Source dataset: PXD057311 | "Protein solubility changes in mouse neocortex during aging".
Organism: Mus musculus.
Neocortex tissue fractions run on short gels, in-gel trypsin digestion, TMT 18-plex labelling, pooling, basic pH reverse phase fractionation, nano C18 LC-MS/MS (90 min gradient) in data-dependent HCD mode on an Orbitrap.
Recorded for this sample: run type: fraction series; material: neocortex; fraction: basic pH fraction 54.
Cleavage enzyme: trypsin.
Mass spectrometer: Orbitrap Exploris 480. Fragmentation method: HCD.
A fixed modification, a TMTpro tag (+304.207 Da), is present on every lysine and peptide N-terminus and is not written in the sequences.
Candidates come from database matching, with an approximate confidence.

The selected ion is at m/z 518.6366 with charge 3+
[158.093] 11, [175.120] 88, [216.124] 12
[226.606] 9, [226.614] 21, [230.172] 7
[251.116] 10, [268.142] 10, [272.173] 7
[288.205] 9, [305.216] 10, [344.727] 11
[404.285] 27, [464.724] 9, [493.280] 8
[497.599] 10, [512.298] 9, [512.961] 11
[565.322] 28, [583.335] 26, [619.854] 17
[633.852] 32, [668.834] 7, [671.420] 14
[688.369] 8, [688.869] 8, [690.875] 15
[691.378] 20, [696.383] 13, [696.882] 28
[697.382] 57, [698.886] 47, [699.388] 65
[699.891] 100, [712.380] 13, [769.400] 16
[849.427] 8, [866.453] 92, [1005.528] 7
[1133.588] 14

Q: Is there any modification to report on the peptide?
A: No, none.

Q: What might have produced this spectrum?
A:
1. VQRPGEASHLR (0.99)

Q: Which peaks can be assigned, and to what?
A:
y8	866.453
y1	175.120
b9^2	633.852
b8^2	565.322
b1	404.285
y5	583.335
y7	769.400
y10-NH3	1133.588
b3-NH3	671.420
y6	712.380
b3^2	344.727
y1-NH3	158.093
p-NH3^3	512.961
whole tag	305.216
y2	288.205
y4	512.298
y8-NH3	849.427
y9-NH3	1005.528

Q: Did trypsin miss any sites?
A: It has none.